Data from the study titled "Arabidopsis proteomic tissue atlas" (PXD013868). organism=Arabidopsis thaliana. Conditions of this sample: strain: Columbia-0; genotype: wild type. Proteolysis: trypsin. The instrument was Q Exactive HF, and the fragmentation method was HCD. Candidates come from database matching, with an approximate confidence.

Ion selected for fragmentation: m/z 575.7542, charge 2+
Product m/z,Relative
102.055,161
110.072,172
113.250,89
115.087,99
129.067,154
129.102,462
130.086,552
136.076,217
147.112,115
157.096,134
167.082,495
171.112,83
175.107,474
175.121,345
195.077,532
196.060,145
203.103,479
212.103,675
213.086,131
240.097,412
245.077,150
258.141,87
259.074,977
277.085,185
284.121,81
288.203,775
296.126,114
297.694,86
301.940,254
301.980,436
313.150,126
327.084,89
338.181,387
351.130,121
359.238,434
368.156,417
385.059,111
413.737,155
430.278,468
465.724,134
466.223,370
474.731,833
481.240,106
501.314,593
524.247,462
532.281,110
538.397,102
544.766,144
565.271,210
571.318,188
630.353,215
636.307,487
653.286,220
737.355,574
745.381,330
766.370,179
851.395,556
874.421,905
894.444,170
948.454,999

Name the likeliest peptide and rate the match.
EM[+15.9949]EDEAAALR
Estimated confidence: very high, 99%
Other candidates: nothing close

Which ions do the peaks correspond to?
| m/z | ion |
|---|---|
| 175.121 | y1 |
| 288.203 | y2 |
| 359.238 | y3 |
| 430.278 | y4 |
| 501.314 | y5 |
| 630.353 | y6 |
| 745.381 | y7 |
| 874.421 | y8 |
| 277.085 | b2 |
| 213.086 | b2-CH4SO |
| 259.074 | b2-H2O |
| 102.055 | a1 |

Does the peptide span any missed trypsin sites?
Count: 0.

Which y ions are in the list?
y1, y2, y3, y4, y5, y6, y7 and y8.

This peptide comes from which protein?
Polyadenylate-binding protein 2 (PABN2, Q9FJN9), residues 52 to 61; it is shared, with other genes numbering 2.

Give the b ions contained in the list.
b2.